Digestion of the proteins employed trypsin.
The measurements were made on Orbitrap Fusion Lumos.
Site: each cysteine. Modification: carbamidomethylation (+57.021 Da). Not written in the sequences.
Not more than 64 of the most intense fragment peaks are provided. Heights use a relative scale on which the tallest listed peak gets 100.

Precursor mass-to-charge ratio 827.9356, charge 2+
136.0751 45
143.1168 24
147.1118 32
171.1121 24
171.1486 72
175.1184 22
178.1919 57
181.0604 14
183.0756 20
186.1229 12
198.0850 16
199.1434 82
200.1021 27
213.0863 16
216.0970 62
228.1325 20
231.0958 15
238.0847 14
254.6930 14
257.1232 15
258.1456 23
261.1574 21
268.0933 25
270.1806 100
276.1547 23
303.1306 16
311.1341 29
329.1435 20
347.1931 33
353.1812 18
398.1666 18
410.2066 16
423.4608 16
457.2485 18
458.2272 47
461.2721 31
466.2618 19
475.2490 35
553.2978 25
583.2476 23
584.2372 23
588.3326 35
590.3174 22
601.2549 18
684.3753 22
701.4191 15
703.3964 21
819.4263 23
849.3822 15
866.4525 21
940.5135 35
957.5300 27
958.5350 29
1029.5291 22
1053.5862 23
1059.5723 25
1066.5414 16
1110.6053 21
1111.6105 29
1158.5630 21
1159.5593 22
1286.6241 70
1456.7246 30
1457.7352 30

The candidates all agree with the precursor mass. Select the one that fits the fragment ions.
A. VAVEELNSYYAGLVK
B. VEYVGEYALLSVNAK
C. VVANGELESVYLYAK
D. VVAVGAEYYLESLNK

D, that is, VVAVGAEYYLESLNK.

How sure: 0.99
Ions assigned:
- b3, 270.1806
- b2, 199.1434
- a2, 171.1486
- y11, 1286.6241
- Imm-Y, 136.0751
- y1, 147.1118
- y4, 461.2721
- y13 M+1, 1457.7352
- y13, 1456.7246
- precursor-NH3²⁺, 819.4263
- y8, 1029.5291
- y9 M+1, 1159.5593
- y5, 590.3174
- y2, 261.1574
- y9, 1158.5630
- y6, 703.3964
- y7, 866.4525
- int AVG, 228.1325